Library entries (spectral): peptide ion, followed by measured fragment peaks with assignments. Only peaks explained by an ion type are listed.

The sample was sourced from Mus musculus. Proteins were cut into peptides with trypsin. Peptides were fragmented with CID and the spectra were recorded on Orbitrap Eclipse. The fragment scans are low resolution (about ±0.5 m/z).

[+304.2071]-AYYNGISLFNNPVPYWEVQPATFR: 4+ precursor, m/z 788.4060
<pre>
1. 539.45/20 "b(2)"
2. 591.31/100 "y(5)"
3. 702.42/14 "b(3)"
4. 719.42/66 "y(6)"
5. 720.33/11 "y(6) M+1"
6. 818.48/39 "y(7)"
7. 829.87/54 "b(12)++"
8. 879.50/34 "b(13)++"
9. 947.46/13 "y(8)"
10. 983.27/92 "y(16)++"
11. 986.57/67 "b(6)"
12. 1039.49/36 "y(17)++"
13. 1073.67/12 "b(7)"
14. 1083.27/51 "y(18)++"
15. 1133.51/17 "y(9)"
16. 1393.73/37 "y(11)"
17. 1394.73/30 "y(11) M+1"
</pre>
Confidence: secure